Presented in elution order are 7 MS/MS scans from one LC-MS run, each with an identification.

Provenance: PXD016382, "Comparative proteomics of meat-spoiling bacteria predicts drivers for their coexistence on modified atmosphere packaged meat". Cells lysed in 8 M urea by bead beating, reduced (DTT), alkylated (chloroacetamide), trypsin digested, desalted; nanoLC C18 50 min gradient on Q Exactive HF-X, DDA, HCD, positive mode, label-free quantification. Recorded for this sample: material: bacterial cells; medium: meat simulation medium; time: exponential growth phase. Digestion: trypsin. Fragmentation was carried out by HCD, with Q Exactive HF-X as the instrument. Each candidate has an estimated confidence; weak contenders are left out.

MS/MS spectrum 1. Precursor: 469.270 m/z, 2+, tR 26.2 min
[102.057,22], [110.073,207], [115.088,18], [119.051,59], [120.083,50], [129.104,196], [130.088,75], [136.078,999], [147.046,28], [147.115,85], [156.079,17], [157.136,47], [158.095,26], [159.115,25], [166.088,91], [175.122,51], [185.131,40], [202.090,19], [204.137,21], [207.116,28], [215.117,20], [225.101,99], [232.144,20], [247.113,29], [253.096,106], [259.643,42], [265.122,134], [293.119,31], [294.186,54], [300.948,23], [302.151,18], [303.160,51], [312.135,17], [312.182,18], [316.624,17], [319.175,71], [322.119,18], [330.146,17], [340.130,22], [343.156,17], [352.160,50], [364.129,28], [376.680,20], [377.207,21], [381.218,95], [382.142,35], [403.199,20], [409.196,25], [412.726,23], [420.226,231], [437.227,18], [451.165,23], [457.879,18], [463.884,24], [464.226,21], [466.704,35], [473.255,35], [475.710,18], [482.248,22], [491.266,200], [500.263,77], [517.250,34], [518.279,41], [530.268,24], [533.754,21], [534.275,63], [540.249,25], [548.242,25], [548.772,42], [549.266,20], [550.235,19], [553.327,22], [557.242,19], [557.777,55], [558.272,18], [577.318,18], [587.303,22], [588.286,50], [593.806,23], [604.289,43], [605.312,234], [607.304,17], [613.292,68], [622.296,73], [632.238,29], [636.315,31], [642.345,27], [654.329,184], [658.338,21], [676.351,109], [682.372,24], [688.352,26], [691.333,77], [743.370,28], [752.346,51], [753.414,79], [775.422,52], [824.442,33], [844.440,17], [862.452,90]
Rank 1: LAAEQIHR (probable, 90%)
Bonds covered: 6 of 7
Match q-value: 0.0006
Source protein: LacI family DNA-binding transcriptional regulator (RAK27_03970, A0AAW9JN13)
Species: Carnobacterium maltaromaticum
Assigned peaks: y1 = 175.122, y2 = 312.182, y4 = 553.327, y5 = 682.372, y6 = 753.414, y6++ = 377.207, y7 = 824.442, y7++ = 412.726, b2 = 185.131, y1-NH3 = 158.095, a2 = 157.136, immonium E = 102.057, immonium H = 110.073
Likely co-fragmented peptide: KFSGNAM[Oxidation]YATSGR (3+, m/z 469.23): y2 = 232.144, y3 = 319.175, b4 = 420.226, y5 = 491.266, b5 = 534.275, b6 = 605.312, y6 = 654.329, b7 = 752.346

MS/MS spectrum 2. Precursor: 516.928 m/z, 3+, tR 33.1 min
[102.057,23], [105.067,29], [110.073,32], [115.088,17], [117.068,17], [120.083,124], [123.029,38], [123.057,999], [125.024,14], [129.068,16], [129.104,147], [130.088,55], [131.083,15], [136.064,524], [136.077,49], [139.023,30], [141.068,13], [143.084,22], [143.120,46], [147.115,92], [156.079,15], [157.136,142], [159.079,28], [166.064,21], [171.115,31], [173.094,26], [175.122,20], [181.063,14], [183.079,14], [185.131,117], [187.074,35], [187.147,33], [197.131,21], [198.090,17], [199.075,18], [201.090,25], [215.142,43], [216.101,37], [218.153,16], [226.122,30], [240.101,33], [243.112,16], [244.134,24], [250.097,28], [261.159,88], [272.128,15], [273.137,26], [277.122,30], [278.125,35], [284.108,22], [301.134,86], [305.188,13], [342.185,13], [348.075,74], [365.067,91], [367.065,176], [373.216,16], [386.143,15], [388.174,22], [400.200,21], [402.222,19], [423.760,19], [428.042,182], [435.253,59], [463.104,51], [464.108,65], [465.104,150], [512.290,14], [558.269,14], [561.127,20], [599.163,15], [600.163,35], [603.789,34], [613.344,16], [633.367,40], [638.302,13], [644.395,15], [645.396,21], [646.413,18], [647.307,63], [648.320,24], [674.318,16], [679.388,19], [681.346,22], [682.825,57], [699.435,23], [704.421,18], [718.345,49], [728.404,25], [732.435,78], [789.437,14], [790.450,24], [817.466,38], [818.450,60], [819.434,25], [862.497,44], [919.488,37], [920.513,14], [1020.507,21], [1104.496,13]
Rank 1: IAASGETTHC[Carbamidomethyl]FINK (secure, 99%)
Bonds covered: 8 of 13
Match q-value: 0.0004
Source protein: Acyl-CoA thioesterase (RAK27_10005, A0AAW9JWJ9)
Species: Carnobacterium maltaromaticum
Assigned peaks: y1 = 147.115, y2 = 261.159, y2++ = 131.083, y5 = 681.346, y8 = 1020.507, y10++ = 603.789, y11++ = 647.307, y12++ = 682.825, y13++ = 718.345, b2 = 185.131, y1-H2O = 129.104, y1-NH3 = 130.088, y2-NH3 = 244.134, y11-H2O++ = 638.302, y12-NH3++ = 674.318, a2 = 157.136, immonium E = 102.057, immonium H = 110.073, immonium F = 120.083

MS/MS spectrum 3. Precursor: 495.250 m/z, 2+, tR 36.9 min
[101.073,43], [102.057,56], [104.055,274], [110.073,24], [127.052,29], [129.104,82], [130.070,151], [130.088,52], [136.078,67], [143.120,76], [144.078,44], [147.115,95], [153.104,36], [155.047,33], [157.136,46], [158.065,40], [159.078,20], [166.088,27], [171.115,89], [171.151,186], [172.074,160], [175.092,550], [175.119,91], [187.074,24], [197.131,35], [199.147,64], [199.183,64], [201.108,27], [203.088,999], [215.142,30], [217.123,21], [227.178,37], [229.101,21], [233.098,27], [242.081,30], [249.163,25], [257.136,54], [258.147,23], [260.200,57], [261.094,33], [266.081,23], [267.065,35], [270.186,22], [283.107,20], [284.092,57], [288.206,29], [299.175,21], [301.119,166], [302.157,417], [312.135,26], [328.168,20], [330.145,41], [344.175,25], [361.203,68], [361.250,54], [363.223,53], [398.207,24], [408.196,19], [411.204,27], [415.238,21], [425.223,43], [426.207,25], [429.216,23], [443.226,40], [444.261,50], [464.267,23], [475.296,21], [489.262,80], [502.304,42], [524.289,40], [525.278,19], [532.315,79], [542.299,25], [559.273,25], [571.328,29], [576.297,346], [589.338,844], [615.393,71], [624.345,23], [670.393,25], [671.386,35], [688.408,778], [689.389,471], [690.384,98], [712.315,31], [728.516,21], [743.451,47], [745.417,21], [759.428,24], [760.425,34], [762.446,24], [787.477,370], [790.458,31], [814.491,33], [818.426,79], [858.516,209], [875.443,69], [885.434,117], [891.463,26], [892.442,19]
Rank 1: NGELSQWR (probable, 90%)
Bonds covered: 7 of 7
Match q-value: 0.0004
Source protein: DUF924 family protein (RAK27_09745, A0AAW9K5K9)
Species: Carnobacterium maltaromaticum
Assigned peaks: y1 = 175.119, y2 = 361.203, y3 = 489.262, y4 = 576.297, y6 = 818.426, y7 = 875.443, b2 = 172.074, b3 = 301.119, y2-NH3 = 344.175, y4-NH3 = 559.273, b2-NH3 = 155.047, b3-H2O = 283.107, b3-NH3 = 284.092, a2 = 144.078, immonium Q = 101.073, immonium E = 102.057

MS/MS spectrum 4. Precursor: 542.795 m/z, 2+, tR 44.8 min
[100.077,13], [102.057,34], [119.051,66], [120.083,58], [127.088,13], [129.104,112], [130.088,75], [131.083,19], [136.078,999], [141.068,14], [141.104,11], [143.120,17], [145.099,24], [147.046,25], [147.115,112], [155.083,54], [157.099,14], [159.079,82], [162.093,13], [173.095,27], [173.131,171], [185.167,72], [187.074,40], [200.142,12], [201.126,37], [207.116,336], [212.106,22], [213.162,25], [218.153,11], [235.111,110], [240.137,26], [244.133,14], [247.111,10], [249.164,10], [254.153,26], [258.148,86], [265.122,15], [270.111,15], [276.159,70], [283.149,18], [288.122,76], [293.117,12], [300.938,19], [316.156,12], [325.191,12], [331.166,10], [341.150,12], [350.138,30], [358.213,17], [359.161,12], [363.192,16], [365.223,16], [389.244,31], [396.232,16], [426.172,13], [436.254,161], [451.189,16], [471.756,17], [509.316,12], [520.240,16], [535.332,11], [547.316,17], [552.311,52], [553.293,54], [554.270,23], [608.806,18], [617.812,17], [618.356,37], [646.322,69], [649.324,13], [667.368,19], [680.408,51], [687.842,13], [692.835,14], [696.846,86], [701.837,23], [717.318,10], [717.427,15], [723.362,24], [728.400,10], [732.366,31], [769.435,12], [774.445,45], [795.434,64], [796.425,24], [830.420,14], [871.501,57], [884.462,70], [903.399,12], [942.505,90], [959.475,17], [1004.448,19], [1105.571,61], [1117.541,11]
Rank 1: TVDAYVAFAK (secure, 99%)
Bonds covered: 7 of 9
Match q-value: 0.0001
Assigned peaks: y1 = 147.115, y2 = 218.153, y3 = 365.223, y5 = 535.332, y7 = 769.435, y8 = 884.462, b2 = 201.126, b3 = 316.156, b6 = 649.324, y1-H2O = 129.104, y1-NH3 = 130.088, y2-H2O = 200.142, a2 = 173.131, int(DAY) = 350.138, immonium F = 120.083, immonium Y = 136.078
Likely co-fragmented peptide: VLPGVAAISEK (2+, m/z 542.33): b2 = 213.162, y2 = 276.159, y3 = 363.192, y5 = 547.316, y6 = 618.356, y7 = 717.427, y8 = 774.445, y9 = 871.501

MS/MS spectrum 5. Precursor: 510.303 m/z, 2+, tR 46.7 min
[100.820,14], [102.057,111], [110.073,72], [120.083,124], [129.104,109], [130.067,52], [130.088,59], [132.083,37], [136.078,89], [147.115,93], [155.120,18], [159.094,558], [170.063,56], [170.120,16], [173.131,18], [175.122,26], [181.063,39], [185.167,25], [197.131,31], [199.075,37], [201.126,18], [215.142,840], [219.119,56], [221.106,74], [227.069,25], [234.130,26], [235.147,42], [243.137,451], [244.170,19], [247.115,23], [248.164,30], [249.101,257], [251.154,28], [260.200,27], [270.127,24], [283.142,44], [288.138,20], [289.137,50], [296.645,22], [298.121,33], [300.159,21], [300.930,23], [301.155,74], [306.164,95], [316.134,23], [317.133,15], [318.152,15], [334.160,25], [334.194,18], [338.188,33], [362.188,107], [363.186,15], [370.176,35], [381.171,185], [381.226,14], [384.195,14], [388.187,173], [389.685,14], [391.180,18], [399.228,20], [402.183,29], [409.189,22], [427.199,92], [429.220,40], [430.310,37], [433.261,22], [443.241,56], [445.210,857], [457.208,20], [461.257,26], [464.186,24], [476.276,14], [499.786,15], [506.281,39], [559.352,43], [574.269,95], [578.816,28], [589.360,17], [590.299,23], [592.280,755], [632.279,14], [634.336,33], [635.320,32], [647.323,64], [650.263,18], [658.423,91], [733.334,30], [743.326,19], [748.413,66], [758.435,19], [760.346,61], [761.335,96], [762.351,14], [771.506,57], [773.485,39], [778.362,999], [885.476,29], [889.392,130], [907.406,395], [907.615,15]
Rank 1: [Gln->pyro-Glu]-QHIVEGLIK (probable, 90%)
Bonds covered: 7 of 8
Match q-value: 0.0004
Assigned peaks: y1 = 147.115, y2 = 260.200, y4 = 430.310, y5 = 559.352, y6 = 658.423, y7 = 771.506, b2 = 249.101, b3 = 362.188, b4 = 461.257, b5 = 590.299, b6 = 647.323, y1-H2O = 129.104, y1-NH3 = 130.088, b4-H2O = 443.241, a2 = 221.106, a3 = 334.194, a4 = 433.261, immonium E = 102.057, immonium H = 110.073

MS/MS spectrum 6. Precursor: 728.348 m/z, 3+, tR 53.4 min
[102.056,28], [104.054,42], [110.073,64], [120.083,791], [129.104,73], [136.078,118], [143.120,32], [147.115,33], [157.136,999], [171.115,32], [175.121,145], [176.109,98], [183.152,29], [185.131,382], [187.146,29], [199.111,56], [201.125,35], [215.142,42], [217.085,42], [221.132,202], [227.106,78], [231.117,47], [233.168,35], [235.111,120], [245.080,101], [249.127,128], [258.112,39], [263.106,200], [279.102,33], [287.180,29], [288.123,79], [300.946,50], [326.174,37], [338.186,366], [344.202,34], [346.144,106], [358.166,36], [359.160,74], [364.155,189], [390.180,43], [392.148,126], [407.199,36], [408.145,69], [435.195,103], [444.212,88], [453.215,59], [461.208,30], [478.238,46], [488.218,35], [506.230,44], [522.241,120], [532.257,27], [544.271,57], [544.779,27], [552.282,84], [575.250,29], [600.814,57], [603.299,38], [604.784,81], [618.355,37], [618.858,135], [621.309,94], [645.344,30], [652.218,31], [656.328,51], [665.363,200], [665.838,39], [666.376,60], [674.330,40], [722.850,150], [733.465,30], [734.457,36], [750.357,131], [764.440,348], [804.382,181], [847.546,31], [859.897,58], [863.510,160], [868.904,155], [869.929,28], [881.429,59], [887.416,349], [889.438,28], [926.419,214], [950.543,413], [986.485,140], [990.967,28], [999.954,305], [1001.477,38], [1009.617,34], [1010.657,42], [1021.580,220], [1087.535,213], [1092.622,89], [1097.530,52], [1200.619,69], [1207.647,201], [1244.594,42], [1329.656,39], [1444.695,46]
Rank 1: AIFDEYDELTVHEVSMER (secure, 99%)
Bonds covered: 14 of 17
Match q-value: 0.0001
Source protein: Phage protein (RAK27_12045, A0AAW9K823)
Species: Carnobacterium maltaromaticum
Assigned peaks: y1 = 175.121, y4 = 522.241, y5 = 621.309, y6 = 750.357, y7 = 887.416, y7++ = 444.212, y8 = 986.485, y9 = 1087.535, y9++ = 544.271, y10 = 1200.619, y10++ = 600.814, y11 = 1329.656, y12 = 1444.695, y12++ = 722.850, y13++ = 804.382, y14++ = 868.904, y15++ = 926.419, y16++ = 999.954, b2 = 185.131, y5-H2O = 603.299, y11-H2O++ = 656.328, y14-H2O++ = 859.897, a2 = 157.136, int(LT-CO) = 187.146, int(TV) = 201.125, int(LT) = 215.142, int(DE-CO) = 217.085, int(FD-CO) = 235.111, int(DE) = 245.080, int(FD) = 263.106, int(YD) = 279.102, int(DEL) = 358.166, int(FDE) = 392.148, int(DEY) = 408.145, immonium E = 102.056, immonium M = 104.054, immonium H = 110.073, immonium F = 120.083, immonium Y = 136.078
Likely co-fragmented peptide: FTDAASVVIVDYR (2+, m/z 728.39): b2 = 249.127, y2 = 338.186, b3 = 364.155, b4 = 435.195, y3 = 453.215, b5 = 506.230, y4 = 552.282, y6 = 764.440, y7 = 863.510, y8 = 950.543, y9 = 1021.580, y10 = 1092.622, y11 = 1207.647

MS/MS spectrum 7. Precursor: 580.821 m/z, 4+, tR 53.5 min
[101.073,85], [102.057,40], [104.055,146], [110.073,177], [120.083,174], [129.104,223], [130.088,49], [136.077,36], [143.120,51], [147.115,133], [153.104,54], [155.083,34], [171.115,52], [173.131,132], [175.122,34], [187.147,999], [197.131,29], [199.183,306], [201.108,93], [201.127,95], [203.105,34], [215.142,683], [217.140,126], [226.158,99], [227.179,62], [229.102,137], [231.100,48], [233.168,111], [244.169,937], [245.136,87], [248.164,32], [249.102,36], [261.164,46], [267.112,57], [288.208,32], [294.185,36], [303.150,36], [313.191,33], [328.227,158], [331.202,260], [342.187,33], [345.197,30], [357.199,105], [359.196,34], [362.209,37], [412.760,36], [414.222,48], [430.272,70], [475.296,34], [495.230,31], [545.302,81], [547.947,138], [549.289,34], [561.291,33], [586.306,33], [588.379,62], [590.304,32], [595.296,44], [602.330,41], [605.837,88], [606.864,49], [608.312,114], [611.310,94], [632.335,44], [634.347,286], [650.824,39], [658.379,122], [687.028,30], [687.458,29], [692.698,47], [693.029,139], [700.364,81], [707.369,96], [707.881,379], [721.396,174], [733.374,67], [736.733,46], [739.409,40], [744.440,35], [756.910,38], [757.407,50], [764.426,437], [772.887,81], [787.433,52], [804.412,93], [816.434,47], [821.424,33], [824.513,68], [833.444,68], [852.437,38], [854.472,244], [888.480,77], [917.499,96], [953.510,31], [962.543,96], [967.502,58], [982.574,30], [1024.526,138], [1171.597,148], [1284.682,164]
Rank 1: LIQAHEETADLFQHVLLNTK (probable, 90%)
Bonds covered: 12 of 19
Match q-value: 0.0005
Source protein: DNA primase (dnaG, A0AAW9JQV8)
Species: Carnobacterium maltaromaticum
Assigned peaks: y1 = 147.115, y2 = 248.164, y3 = 362.209, y4 = 475.296, y5 = 588.379, y6 = 687.458, y7 = 824.513, y7++ = 412.760, y10++ = 606.864, y16+++ = 632.335, b2 = 227.179, b7 = 821.424, b11++ = 611.310, y1-H2O = 129.104, y1-NH3 = 130.088, b7-NH3 = 804.412, a2 = 199.183, immonium Q = 101.073, immonium E = 102.057, immonium H = 110.073, immonium F = 120.083
Likely co-fragmented peptide: TLLFGPMKPVGLEDPK (3+, m/z 581.33): b2 = 215.142, y2 = 244.169, b3 = 328.227, y3 = 359.196, y8 = 854.472, y9 = 982.574